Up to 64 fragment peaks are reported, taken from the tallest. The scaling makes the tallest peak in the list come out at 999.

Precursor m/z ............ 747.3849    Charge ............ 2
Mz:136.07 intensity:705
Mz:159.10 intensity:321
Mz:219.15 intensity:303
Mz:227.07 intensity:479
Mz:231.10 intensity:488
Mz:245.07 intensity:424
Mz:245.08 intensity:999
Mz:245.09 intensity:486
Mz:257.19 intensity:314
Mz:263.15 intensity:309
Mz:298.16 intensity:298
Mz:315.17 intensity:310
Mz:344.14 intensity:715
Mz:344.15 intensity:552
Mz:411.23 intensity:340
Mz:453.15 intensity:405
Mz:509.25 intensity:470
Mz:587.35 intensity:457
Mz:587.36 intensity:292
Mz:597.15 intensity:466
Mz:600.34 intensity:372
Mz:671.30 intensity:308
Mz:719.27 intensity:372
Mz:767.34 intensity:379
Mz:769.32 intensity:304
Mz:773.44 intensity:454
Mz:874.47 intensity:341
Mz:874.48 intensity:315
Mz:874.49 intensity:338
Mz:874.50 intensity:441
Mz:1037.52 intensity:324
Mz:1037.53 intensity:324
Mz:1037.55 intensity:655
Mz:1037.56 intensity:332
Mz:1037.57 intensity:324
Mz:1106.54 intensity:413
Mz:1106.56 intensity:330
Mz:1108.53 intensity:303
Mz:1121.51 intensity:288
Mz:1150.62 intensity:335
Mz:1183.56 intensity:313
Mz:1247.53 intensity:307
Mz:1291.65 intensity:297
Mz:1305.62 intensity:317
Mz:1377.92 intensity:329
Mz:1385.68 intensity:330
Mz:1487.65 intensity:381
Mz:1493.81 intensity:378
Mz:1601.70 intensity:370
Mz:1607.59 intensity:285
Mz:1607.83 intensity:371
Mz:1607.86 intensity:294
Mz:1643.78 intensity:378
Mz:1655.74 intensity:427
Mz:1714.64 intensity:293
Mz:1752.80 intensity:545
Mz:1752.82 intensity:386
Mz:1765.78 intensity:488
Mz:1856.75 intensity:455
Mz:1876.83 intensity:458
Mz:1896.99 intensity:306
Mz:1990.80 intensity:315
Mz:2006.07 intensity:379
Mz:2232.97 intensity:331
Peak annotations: 587.35 y6 | 773.44 y7 | 874.48 y8 | 1037.55 y9 | 1150.62 y10 | 245.08 b2 | 344.14 b3 | 1106.54 b9 | 227.07 b2-H2O | 509.25 b8-H2O²⁺ | 136.07 Y immonium
Peptide: EDVIYTWKALGQA, probability 99%
Mods: none
Elemental formula: C69H104N16O21
Bond coverage: 7 of 12
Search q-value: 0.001
Neutral mass: 1492.755 Da
Order not shown by the fragments: E1-D2, K8-A9, L10-A13

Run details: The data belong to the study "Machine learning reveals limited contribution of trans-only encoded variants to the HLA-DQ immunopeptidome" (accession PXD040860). The sample derives from Homo sapiens. Sample details: run type: fraction series; strain: IHW09072; material: HLA-homozygous B lymphoblastoid cells; medium: RPMI with 15% fetal bovine serum and sodium pyruvate; extract: HLA-DQ-bound peptides (SPVL3 antibody affinity eluate); fraction: RP-HPLC fraction 23. Prep note: protease digestion skipped. The instrument was TripleTOF 5600.